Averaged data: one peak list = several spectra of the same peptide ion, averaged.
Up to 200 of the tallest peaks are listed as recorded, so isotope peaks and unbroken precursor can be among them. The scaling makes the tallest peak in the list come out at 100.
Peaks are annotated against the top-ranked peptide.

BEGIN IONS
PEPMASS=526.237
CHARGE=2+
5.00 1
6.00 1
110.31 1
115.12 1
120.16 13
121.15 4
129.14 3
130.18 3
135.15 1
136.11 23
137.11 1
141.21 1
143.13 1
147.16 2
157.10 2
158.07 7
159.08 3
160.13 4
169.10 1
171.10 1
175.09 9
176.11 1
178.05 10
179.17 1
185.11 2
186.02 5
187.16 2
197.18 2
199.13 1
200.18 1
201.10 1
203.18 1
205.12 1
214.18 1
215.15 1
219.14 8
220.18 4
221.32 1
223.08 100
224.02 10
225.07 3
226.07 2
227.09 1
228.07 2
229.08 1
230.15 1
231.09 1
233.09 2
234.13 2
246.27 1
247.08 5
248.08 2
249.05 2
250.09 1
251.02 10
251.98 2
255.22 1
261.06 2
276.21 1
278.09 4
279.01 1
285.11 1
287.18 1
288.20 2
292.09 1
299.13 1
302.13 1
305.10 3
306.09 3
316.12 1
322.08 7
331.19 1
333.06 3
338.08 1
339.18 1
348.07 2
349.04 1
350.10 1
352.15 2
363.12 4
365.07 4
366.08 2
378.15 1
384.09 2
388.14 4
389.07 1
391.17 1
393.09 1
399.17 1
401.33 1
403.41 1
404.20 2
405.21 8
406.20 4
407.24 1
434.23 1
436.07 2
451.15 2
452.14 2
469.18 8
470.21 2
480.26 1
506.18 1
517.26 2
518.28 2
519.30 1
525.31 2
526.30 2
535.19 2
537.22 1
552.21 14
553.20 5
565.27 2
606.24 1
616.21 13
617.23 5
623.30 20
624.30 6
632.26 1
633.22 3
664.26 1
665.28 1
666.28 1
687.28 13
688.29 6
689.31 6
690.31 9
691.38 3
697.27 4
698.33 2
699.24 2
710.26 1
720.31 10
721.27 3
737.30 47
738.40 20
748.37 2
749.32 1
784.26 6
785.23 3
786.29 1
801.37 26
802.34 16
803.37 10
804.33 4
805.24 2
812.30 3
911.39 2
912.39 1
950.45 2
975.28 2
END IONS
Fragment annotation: immonium F 120.16, immonium Y 136.11, y1-NH3 158.07, y1 175.09, a2 223.08, b2-H2O 233.09, b2 251.02, y2-NH3 305.10, y2 322.08, b3 365.07, y3-NH3 452.14, y3 469.18, y3 iso1 470.21, b5-H2O 565.27, y4 616.21, y4 iso1 617.23, y5 687.28, y5 iso1 688.29, y6-NH3 784.26, y6-NH3 iso1 785.23, y6 801.37, y6 iso1 802.34
Likeliest peptide: SYNAFM(ox)FR - very strong
Calculated monoisotopic mass: 1050.4593 Da

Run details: Taxonomy: Zea mays. MS/MS fragmentation: HCD. Low-resolution MS/MS; allow 0.5 m/z on fragment masses.